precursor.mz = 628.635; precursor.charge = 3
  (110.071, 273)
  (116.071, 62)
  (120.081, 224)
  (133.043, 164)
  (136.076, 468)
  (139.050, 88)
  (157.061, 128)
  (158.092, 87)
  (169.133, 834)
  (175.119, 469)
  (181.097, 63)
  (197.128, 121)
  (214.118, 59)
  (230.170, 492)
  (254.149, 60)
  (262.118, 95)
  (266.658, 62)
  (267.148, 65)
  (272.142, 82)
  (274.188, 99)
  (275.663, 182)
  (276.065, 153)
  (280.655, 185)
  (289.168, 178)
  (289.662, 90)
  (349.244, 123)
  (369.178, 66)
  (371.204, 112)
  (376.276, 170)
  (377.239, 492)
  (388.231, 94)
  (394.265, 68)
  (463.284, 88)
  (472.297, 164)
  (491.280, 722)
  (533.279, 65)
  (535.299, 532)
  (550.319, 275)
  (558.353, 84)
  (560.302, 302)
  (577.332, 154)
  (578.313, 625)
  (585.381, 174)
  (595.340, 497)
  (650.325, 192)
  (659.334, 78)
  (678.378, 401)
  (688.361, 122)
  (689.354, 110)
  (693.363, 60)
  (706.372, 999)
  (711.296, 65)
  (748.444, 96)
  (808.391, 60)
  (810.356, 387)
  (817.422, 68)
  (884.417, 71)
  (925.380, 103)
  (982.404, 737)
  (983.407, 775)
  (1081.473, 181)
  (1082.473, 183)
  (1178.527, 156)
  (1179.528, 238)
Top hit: [TMT6plex]-FNSQPVGDC[Carbamidomethyl]DFNVR (almost certain, 99%)
Mods: a TMT 6/10/11-plex tag on the N-terminus and carbamidomethylation on C9
Matched intensity: 72%
Cleavages seen: 13 of 13
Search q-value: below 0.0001
Taxon: Homo sapiens
Precursor neutral mass: 1882.883 Da
Assigned peaks: [(120.081, "Imm-F"), (133.043, "Imm-C(cam)"), (158.092, "y1-NH3"), (169.133, "int. PV-CO"), (175.119, "y1"), (197.128, "int. PV"), (214.118, "int. NV"), (230.170, "whole tag"), (254.149, "int. PVG"), (262.118, "int. FN"), (274.188, "y2"), (276.065, "int. DC[Carbamidomethyl]"), (349.244, "a1"), (369.178, "int. PVGD"), (371.204, "y3-NH3"), (377.239, "b1"), (388.231, "y3"), (463.284, "a2"), (491.280, "b2"), (535.299, "y4"), (550.319, "a3"), (560.302, "b3-H2O"), (578.313, "b3"), (650.325, "y5"), (678.378, "a4"), (688.361, "b4-H2O"), (706.372, "b4"), (810.356, "y6"), (925.380, "y7"), (982.404, "y8"), (983.407, "y8 isotope"), (1081.473, "y9"), (1082.473, "y9 isotope"), (1178.527, "y10")]

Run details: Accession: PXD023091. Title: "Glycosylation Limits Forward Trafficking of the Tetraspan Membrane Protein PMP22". The sample analysed here came from Homo sapiens. Peptides were generated by digestion with trypsin. Dissociation method: HCD.